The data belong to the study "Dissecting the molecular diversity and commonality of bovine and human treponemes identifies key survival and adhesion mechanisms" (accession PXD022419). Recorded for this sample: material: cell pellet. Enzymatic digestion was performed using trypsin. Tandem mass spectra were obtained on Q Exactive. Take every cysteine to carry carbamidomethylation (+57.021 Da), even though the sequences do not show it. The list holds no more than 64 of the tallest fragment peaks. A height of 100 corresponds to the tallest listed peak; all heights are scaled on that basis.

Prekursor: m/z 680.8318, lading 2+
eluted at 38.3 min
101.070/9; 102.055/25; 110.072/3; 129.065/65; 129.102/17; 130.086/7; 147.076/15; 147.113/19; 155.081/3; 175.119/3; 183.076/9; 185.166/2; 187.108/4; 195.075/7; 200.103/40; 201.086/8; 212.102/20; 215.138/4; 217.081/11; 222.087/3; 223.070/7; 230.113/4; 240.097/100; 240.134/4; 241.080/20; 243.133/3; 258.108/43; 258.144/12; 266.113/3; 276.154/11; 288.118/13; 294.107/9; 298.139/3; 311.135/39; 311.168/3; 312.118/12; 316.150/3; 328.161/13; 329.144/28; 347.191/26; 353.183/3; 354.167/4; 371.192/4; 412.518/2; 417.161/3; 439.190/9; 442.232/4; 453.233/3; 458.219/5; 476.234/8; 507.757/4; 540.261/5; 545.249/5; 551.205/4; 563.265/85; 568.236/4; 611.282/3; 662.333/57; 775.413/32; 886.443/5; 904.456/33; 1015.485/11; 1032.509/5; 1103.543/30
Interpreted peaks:
- 147.11: y1+ +K
- 276.15: y2+ +E
- 347.19: y3+ +A
- 476.23: y4+ +E
- 563.27: y5+ +S
- 662.33: y6+ +V
- 775.41: y7+ +I
- 904.46: y8+ +E
- 1032.51: y9+ +Q
- 1103.54: y10+ +A
- 258.11: b2+ +EQ
- 329.14: b3+ +A
- 129.10: y1-H2O+
- 130.09: y1-NH3+
- 258.14: y2-H2O+
- 458.22: y4-H2O+
- 545.25: y5-H2O+
- 886.44: y8-H2O+
- 1015.49: y9-NH3+
- 507.76: y9-H2O++
- 240.10: b2-H2O+
- 241.08: b2-NH3+
- 311.14: b3-H2O+
- 312.12: b3-NH3+
- 439.19: b4-H2O+
- 568.24: b5-H2O+
- 102.06: a1+
- 230.11: a2+
- 183.08: int. EA-H2O
- 187.11: int. VS
- 200.10: int. QA
- 201.09: int. EA
- 215.14: int. EI-CO
- 217.08: int. SE
- 243.13: int. EI
- 288.12: int. SEA
- 298.14: int. VSE-H2O
- 316.15: int. VSE
- 328.16: int. QAQ
- 353.18: int. QEI-H2O
- 371.19: int. QEI
- 417.16: int. SEAE
- 101.07: Q immonium
Assignment: EQAQEIVSEAEK
Assignment confidence: 99%
Modified residues: none
Chemical formula: C56H93N15O24
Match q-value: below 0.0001
From protein: Flagellar assembly protein FliH (HMPREF9195_02250, A0AA87TE16)
Neutral mass: 1359.649 Da